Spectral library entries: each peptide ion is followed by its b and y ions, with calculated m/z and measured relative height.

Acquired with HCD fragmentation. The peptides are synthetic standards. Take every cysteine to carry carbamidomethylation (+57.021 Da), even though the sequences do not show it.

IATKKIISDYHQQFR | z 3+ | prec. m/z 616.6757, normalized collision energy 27
439.717 100 "y6++"
717.878 48 "y11++"
578.305 43 "y4+"
358.185 31 "y5++"
653.831 26 "y10++"
832.449 24 "y13++"
970.593 19 "b9+"
597.289 19 "y9++"
540.747 16 "y8++"
185.128 15 "b2+"
635.861 15 "b11++"
715.363 14 "y5+"
450.246 13 "y3+"
781.926 13 "y12++"
867.968 12 "y14++"
1080.486 9 "y8+"
542.366 9 "b5+"
655.450 8 "b6+"
175.119 8 "y1+"
699.891 6 "b12++"
878.427 6 "y6+"
1193.570 5 "y9+"
286.176 5 "b3+"
322.187 5 "y2+"
768.534 4 "b7+"
497.230 4 "y7++"
1133.656 4 "b10+"
485.800 4 "b9++"
993.454 4 "y7+"
1306.654 2 "y10+"
763.920 2 "b13++"
414.271 2 "b4+"
837.454 1 "b14++"
567.332 1 "b10++"
855.566 1 "b8+"
428.287 1 "b8++"

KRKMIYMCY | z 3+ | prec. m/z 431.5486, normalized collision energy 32
182.081 100 "y1+"
476.267 74 "b7++"
410.747 47 "b6++"
657.423 30 "b5+"
556.282 23 "b8++"
820.486 23 "b6+"
342.112 19 "y2+"
544.339 10 "b4+"
951.527 7 "b7+"
329.215 6 "b5++"
285.203 3 "b2+"
413.298 3 "b3+"

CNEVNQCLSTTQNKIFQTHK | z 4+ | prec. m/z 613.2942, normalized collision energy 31
716.881 100 "y12++"
773.423 63 "y13++"
773.430 63 "y6+"
853.438 29 "y14++"
673.365 21 "y11++"
503.192 20 "b4+"
622.841 19 "y10++"
404.123 17 "b3+"
275.081 16 "b2+"
660.346 16 "y5+"
147.113 10 "y1+"
284.172 6 "y2+"
745.293 6 "b6+"
513.278 6 "y4+"
385.219 5 "y3+"
649.995 5 "y16+++"
1015.568 5 "y8+"
905.324 5 "b7+"
572.317 5 "y9++"
917.467 4 "y15++"
569.294 4 "y14+++"
617.235 4 "b5+"
449.246 2 "y11+++"

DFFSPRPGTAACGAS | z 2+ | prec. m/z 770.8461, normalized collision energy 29
263.103 100 "b2+"
1044.489 94 "y11+"
1147.553 68 "b11+"
1131.521 66 "y12+"
410.171 59 "b3+"
750.357 39 "b6+"
394.139 39 "y4+"
791.335 30 "y9+"
1076.516 27 "b10+"
497.203 26 "b4+"
718.325 23 "b14++"
1307.584 23 "b12+"
682.806 22 "b13++"
522.748 20 "y11++"
574.280 18 "b11++"
106.050 17 "y1+"
1278.590 13 "y13+"
177.087 12 "y2+"
1364.605 12 "b13+"
538.762 11 "b10++"
1005.479 10 "b9+"
654.296 10 "b12++"
947.436 9 "y10+"
566.264 7 "y12++"
234.108 7 "y3+"
639.798 7 "y13++"
465.176 6 "y5+"

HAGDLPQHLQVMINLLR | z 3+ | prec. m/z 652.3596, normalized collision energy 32
428.707 100 "b8++"
986.582 99 "y8+"
209.103 94 "b2+"
719.347 78 "b7+"
759.455 51 "y6+"
858.523 51 "y7+"
1099.666 50 "y9+"
549.278 50 "b10++"
873.988 45 "y15++"
731.422 45 "y12++"
909.506 42 "y16++"
494.236 39 "b5+"
485.249 34 "b9++"
618.866 29 "y10++"
381.152 29 "b4+"
787.964 27 "y13++"
175.119 26 "y1+"
598.812 23 "b11++"
628.414 18 "y5+"
1236.724 16 "y10+"
515.330 15 "y4+"
856.406 12 "b8+"
664.332 8 "b12++"
288.203 7 "y2+"
777.896 6 "b14++"
834.438 6 "b15++"
401.287 5 "y3+"
1461.836 5 "y12+"
1364.783 5 "y11+"
591.289 4 "b6+"
720.874 4 "b13++"
360.177 3 "b7++"
266.125 3 "b3+"
296.148 3 "b6++"
682.895 2 "y11++"

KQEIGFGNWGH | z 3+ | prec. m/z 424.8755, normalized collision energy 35
156.077 100 "y1+"
213.098 56 "y2+"
570.242 41 "y5+"
556.309 40 "b5+"
399.178 25 "y3+"
386.203 23 "b3+"
513.220 11 "y4+"
257.161 7 "b2+"
499.287 6 "b4+"
774.332 4 "y7+"
717.310 3 "y6+"
703.377 2 "b6+"
257.114 1 "y4++"
359.159 1 "y6++"
760.399 1 "b7+"

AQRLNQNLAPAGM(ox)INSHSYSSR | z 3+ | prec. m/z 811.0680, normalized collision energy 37
825.433 100 "b7+"
1009.554 90 "b9+"
937.412 61 "y8+"
599.269 60 "y10++"
599.278 60 "y5+"
823.369 51 "y7+"
736.337 47 "y6+"
711.390 45 "b6+"
512.246 30 "y4+"
413.220 28 "b7++"
175.119 26 "y1+"
583.331 26 "b5+"
356.198 23 "b6++"
356.204 23 "b3+"
938.517 19 "b8+"
469.762 19 "b8++"
349.183 15 "y3+"
1422.643 14 "y13+"

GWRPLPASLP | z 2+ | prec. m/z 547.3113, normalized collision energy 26
978.552 100 "b9+"
116.071 65 "y1+"
865.468 36 "b8+"
489.780 20 "b9++"
433.238 12 "b8++"
610.346 8 "b5+"
229.155 7 "y2+"
778.436 6 "b7+"
484.277 3 "y5+"
389.722 3 "b7++"
354.203 2 "b6++"
400.209 2 "b3+"

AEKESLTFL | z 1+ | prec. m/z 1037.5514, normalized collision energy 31
658.341 100 "b6+"
458.225 94 "b4+"
545.257 91 "b5+"
759.388 64 "b7+"
906.457 52 "b8+"
837.472 37 "y7+"
329.182 36 "b3+"
201.087 21 "b2+"
279.170 20 "y2+"

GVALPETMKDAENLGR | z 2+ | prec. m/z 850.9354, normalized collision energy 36
228.134 100 "b3+"
1360.653 86 "y12+"
659.347 42 "y6+"
157.097 40 "b2+"
680.830 39 "y12++"
774.374 28 "y7+"
1134.557 20 "y10+"
902.469 19 "y8+"
1033.510 15 "y9+"
1263.600 9 "y11+"
459.267 7 "y4+"
632.304 7 "y11++"
175.119 7 "y1+"
737.372 6 "y13++"
567.782 4 "y10++"
232.140 3 "y2+"
451.738 3 "y8++"
341.218 2 "b4+"
1473.737 2 "y13+"
588.310 2 "y5+"

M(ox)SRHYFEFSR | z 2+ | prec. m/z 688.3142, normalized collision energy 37
175.119 100 "y1+"
985.453 97 "y7+"
848.394 89 "y6+"
614.797 76 "y9++"
685.330 74 "y5+"
409.219 73 "y3+"
493.230 29 "y7++"
571.281 26 "y8++"
538.262 22 "y4+"
484.208 20 "b7++"
262.151 15 "y2+"
967.409 14 "b7+"
528.235 10 "b4+"
391.176 9 "b3+"
346.153 8 "b5++"

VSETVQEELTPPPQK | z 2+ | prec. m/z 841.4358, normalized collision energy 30
566.330 100 "y5+"
1166.605 25 "y10+"
469.277 22 "y4+"
667.377 18 "y6+"
1038.547 16 "y9+"
417.198 13 "b4+"
372.224 12 "y3+"
909.504 12 "y8+"
780.461 6 "y7+"
1265.674 6 "y11+"
187.108 5 "b2+"
1366.721 4 "y12+"
516.266 4 "b5+"
147.113 3 "y1+"
316.150 3 "b3+"
902.410 2 "b8+"
644.325 2 "b6+"
1116.542 2 "b10+"
773.368 2 "b7+"
1015.494 2 "b9+"
275.171 1 "y2+"
1495.764 1 "y13+"
583.806 1 "y10++"
633.340 1 "y11++"

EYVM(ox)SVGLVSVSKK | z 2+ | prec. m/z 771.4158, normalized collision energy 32
293.113 100 "b2+"
817.514 85 "y8+"
1003.615 58 "y10+"
362.240 49 "y3+"
548.340 47 "y5+"
147.113 40 "y1+"
647.409 28 "y6+"
392.182 26 "b3+"
916.583 20 "y9+"
1150.650 17 "y11+"
275.208 16 "y2+"
760.493 14 "y7+"
461.308 13 "y4+"
625.363 10 "y12++"
575.829 10 "y11++"
539.217 8 "b4+"